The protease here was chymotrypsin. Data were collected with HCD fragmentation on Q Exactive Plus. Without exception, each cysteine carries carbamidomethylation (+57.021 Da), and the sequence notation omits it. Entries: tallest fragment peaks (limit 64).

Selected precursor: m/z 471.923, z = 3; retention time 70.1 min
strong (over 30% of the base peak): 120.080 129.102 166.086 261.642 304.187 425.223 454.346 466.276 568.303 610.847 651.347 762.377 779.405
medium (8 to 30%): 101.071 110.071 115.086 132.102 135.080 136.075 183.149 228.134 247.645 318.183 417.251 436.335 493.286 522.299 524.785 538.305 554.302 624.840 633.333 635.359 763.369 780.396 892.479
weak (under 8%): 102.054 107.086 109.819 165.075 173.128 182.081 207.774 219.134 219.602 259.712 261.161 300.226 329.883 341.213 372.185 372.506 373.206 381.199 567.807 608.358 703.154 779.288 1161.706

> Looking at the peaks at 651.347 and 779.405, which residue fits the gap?
Here the gap is 128.058, a match for glutamine (Q) with its residue mass of 128.059.

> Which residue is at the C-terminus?
Phenylalanine, symbol F.

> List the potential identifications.
GRGPGPLQERSLF
Confidence: confident

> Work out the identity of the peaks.
101.071 immonium Q, 102.054 immonium E, 120.080 immonium F, 166.086 y1+, 261.161 y2-H2O+, 261.642 b6++, 318.183 b7++, 373.206 b8-H2O++, 381.199 y6-H2O++, 425.223 b5+, 522.299 y4+, 524.785 b10++, 568.303 b11++, 624.840 b12++, 633.333 y5-H2O+, 635.359 b7+, 651.347 y5+, 762.377 y6-NH3+, 779.405 y6+, 892.479 b9+